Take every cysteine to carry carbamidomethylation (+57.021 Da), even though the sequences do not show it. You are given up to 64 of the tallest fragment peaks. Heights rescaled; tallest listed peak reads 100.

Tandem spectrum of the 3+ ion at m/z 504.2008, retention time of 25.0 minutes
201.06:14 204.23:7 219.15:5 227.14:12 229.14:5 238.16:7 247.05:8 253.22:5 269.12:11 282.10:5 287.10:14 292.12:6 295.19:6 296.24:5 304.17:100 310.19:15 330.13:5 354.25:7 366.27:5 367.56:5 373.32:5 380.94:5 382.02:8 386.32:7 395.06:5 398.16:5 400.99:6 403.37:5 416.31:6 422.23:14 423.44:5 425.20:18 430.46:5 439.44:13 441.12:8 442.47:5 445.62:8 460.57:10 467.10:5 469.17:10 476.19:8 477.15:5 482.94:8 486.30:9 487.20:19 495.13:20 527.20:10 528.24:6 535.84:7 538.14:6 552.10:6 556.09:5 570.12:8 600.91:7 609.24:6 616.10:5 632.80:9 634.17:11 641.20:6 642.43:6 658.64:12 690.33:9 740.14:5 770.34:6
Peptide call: MDGHDIAHEMM(ox)AH
Certainty: fair, 65%
Runners-up: MDGHDIAHEM(ox)MAH - speculative, 35%
Positional isomers that this scan does not fully resolve.
Protein: Probable metal-binding protein YrpE (yrpE, O05410); Taxon: Bacillus subtilis
Marked peaks, taking the likeliest candidate:
227.14  y2
247.05  b2
304.17  b3
439.44  b8++
441.12  b4
460.57  y12+++
469.17  y8-H2O++
487.20  y4-H2O
538.14  b5-H2O
556.09  b5
632.80  y11++
634.17  y5
690.33  y12++

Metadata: The sample was taken from Bacillus subtilis subsp. subtilis NCIB 3610 = ATCC 6051 = DSM 10. Sample details: strain: NCIB 3610; material: pellicle biofilm cells; time: 32 h. The digest was prepared with trypsin. Fragmentation used: HCD. MS2 resolution: low (0.5 m/z tolerance).